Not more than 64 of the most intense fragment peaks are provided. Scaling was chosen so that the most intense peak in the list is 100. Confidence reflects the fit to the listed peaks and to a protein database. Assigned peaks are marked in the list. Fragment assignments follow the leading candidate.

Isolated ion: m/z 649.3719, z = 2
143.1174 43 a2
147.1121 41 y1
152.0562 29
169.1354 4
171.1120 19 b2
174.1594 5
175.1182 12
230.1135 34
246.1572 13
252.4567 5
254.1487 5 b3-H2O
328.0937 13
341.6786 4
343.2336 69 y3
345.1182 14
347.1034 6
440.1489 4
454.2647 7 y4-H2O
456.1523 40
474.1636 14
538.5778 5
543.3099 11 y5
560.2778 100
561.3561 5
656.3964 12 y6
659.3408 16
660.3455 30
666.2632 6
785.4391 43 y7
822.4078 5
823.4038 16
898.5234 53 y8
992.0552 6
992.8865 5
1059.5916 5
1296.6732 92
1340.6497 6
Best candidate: GLTQLELAEPVK
Confidence in the match: high
Next best: none
Intensity explained: 38%

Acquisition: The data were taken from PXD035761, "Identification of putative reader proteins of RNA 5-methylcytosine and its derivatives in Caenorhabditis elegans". Sample species: Caenorhabditis elegans. Recorded for this sample: material: whole worm lysate, RNA bait pulldown; time: gravid adult; medium: NGM plates with E. coli HB101. The digesting enzyme was trypsin. For these measurements the instrument was Q Exactive. The software merged each recognised isotope cluster into one peak at charge 1.